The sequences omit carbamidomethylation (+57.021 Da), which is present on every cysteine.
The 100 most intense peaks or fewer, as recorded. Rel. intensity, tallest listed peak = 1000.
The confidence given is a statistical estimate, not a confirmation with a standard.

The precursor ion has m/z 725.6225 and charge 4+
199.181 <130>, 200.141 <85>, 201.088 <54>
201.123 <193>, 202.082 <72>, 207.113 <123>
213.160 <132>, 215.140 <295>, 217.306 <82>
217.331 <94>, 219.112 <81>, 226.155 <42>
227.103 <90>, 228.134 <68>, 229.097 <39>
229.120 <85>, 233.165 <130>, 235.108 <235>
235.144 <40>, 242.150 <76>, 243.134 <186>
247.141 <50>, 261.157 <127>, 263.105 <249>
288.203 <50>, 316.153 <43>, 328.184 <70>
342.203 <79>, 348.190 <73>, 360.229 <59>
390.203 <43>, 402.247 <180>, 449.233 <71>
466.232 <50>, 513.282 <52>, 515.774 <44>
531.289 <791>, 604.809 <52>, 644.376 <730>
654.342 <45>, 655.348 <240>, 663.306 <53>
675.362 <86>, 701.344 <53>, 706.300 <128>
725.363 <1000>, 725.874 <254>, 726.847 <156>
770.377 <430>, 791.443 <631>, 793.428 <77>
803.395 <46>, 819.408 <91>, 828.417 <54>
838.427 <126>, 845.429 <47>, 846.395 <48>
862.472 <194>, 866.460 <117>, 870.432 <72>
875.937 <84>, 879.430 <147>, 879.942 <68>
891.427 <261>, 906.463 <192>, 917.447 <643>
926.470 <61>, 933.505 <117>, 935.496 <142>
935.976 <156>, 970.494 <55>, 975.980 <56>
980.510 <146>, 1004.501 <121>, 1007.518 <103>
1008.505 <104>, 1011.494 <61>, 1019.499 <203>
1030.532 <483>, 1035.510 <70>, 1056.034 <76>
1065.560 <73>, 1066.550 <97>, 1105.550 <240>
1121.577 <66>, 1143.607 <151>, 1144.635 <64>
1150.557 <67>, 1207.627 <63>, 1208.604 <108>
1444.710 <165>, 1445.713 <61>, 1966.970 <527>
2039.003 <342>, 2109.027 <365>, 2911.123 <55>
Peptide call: DRVGVQDFLLLENHNSEAAFIENLR (confidence 99%)
Modifications: none
Formula: C127H199N37O41
Explained intensity: 49%
Precursor neutral mass: 2898.461 Da
Order not shown by the fragments: D1-Q6, L11-N15, S16-E17, L24-R25
Labelled peaks: y2 (288.20); y3 (402.25); y4 (531.29); y5 (644.38); y6 (791.44); y7 (862.47); y8 (933.51); y18^2 (1065.56); b6 (655.35); b6^2 (328.18); b7 (770.38); b8 (917.45); b9 (1030.53); b9^2 (515.77); b10 (1143.61); b15^2 (875.94); b17 (1966.97); b18^2 (1019.50); b19 (2109.03); y4-18 (513.28); y15-17^2 (870.43); y16-18^2 (926.47); int. VQ-28 (200.14); int. EA (201.09); int. NS (202.08); int. LE-28 (215.14); int. AF (219.11); int. VQ (228.13); int. FL-28 (233.17); int. LE (243.13); int. FL (261.16); int. FIE (390.20)

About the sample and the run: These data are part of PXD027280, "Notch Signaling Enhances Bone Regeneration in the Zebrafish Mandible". This one is from Danio rerio. Sample details: material: regenerating mandible tissue. The enzyme used for digestion was trypsin. The instrument used was Q Exactive HF. The peak lists were processed by MaxQuant, which moves fragments of known charge to their 1+ m/z.